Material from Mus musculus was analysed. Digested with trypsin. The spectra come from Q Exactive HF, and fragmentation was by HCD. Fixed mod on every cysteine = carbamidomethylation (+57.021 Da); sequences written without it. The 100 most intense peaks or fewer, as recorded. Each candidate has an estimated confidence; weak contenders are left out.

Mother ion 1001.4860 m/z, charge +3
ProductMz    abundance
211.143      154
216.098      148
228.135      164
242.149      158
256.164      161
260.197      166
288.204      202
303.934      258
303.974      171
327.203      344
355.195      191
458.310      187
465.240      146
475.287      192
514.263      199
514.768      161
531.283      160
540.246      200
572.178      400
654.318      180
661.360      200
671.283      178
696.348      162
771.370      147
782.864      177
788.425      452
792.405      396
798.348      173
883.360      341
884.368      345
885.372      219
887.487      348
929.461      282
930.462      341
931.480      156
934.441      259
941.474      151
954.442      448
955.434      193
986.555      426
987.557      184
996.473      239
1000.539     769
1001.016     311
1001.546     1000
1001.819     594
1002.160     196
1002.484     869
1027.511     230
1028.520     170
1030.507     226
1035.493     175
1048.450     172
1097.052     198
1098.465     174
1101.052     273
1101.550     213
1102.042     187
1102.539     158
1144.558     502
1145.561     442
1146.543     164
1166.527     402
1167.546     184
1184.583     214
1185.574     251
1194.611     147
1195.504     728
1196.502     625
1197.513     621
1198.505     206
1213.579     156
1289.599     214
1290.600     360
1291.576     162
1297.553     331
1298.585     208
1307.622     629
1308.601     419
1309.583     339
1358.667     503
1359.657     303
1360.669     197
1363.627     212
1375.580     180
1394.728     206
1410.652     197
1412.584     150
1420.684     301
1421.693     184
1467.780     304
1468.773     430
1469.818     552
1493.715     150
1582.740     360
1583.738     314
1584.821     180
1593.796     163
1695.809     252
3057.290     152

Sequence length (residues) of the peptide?
25 residues.

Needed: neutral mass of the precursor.
Neutral mass = 3 × (m/z − 1.00728) = 3001.436 Da.

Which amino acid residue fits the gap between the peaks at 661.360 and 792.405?
The gap is 131.045, which matches methionine (M), residue mass 131.040.

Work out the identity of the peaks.
y2: 260.197
y7 2+: 465.240
y4: 475.287
b5: 572.178
y10 2+: 654.318
y5: 661.360
b14-H2O 2+: 782.864
y6: 792.405
b7: 798.348
y7: 929.461
b8: 954.442
y8: 1030.507
y9: 1144.558
y9 iso1: 1145.561
b10: 1166.527
y10-H2O: 1289.599
y10-NH3: 1290.600
b11: 1297.553
y10: 1307.622
b23-NH3 2+: 1363.627
b12: 1410.652
y11: 1420.684
y11 iso1: 1421.693
b13-H2O: 1493.715
b14: 1582.740
b14 iso1: 1583.738
b15: 1695.809

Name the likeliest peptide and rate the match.
(-17.03)-QGCNEILRPDMLTALYNTHMWSQIK
Confidence: almost certain, 99%

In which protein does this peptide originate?
Nebulin (Neb, A0A571BF58), residues 6175 to 6199.

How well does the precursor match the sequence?
Theoretical m/z 1001.4822; mass error +3.8 ppm.

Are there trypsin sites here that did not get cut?
None were missed.